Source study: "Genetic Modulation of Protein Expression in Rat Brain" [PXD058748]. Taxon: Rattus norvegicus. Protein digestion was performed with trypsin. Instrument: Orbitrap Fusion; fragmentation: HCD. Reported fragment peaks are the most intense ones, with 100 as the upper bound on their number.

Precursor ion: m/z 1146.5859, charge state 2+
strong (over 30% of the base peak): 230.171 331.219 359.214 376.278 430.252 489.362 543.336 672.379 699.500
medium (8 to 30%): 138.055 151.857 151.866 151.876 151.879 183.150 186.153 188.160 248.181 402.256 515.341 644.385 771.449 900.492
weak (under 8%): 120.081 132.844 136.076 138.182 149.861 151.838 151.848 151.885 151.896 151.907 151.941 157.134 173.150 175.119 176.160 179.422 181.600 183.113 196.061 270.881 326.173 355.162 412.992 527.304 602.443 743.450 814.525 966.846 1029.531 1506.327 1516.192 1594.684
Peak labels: [(376.278, "y1 +K[+229.1629]"), (489.362, "y2 +I"), (602.443, "y3 +I"), (699.500, "y4 +P"), (814.525, "y5 +D"), (359.214, "b1 +[+229.1629]-E"), (430.252, "b2 +A"), (543.336, "b3 +L"), (672.379, "b4 +E"), (771.449, "b5 +V"), (900.492, "b6 +E"), (1029.531, "b7 +E"), (331.219, "a1"), (402.256, "a2"), (515.341, "a3"), (644.385, "a4"), (743.450, "a5"), (326.173, "internal-DPI"), (230.171, "tag ion")]
Peptide call: [+229.1629]-EALEVEEC[+57.0215]SSDDPIIK[+229.1629] - 99%
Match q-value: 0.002
Protein: E3 ubiquitin-protein ligase Praja-2 (Pja2, Q63364)
Organism: Rattus norvegicus
Measured neutral mass: 2291.157 Da
Order taken from the database: C8-D11